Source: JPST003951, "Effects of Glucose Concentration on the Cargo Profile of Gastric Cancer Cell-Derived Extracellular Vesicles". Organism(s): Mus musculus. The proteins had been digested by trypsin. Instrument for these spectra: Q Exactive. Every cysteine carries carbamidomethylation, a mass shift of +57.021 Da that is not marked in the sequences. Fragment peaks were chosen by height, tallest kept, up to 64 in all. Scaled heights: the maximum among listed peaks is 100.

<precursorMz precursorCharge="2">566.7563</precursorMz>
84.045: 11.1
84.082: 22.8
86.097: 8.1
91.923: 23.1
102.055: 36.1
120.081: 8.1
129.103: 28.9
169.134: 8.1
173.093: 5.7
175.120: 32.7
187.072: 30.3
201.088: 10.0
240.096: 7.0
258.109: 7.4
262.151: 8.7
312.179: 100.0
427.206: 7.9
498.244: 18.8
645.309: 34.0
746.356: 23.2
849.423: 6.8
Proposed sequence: EGAETFADHR [confident, 99%]
Molecular formula: C47H69N15O18; Theoretical neutral mass: 1131.4945 Da; Mass error: +3.1 ppm; Backbone bonds with an ion: 8 of 9; Protein match: Talin-1 (Tln1, P26039); Protein positions: 2007-2016; Precursor neutral mass: 1131.498 Da
What each peak is:
E-H2O immonium 84.05
a1 102.06
F immonium 120.08
internal AE-CO 173.09
y1 175.12
b2 187.07
internal AE 201.09
b3-H2O 240.10
b3 258.11
y2 312.18
y3 427.21
y4 498.24
y5 645.31
y6 746.36